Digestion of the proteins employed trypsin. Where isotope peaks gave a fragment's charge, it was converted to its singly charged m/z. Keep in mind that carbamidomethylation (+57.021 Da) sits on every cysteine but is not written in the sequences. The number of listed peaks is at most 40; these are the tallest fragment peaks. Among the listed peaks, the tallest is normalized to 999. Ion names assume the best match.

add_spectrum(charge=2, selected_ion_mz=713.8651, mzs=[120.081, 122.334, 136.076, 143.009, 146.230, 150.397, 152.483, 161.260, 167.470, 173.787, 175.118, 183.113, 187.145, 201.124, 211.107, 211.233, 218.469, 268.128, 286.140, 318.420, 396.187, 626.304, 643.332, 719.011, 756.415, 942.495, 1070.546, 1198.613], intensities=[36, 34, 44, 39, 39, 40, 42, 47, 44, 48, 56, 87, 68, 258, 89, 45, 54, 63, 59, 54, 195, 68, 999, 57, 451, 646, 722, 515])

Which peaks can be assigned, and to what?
{"y1": 175.118, "y6": 643.332, "y7": 756.415, "y8": 942.495, "y10": 1070.546, "y12": 1198.613, "b3": 286.140, "y6-NH3": 626.304, "b2-H2O": 211.107, "b3-H2O": 268.128, "b5-H2O": 396.187, "a2": 201.124}

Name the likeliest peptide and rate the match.
EVGAGAWLPWGGAR
Confidence: 99%
Next best: none found

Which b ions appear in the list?
b3.

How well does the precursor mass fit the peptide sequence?
Referenced to the computed m/z of 713.8649, the error is +0.2 ppm.

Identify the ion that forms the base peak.
The ion at m/z 643.332 is y6, corresponding to the last 6 residues (PWGGAR), charge 1+.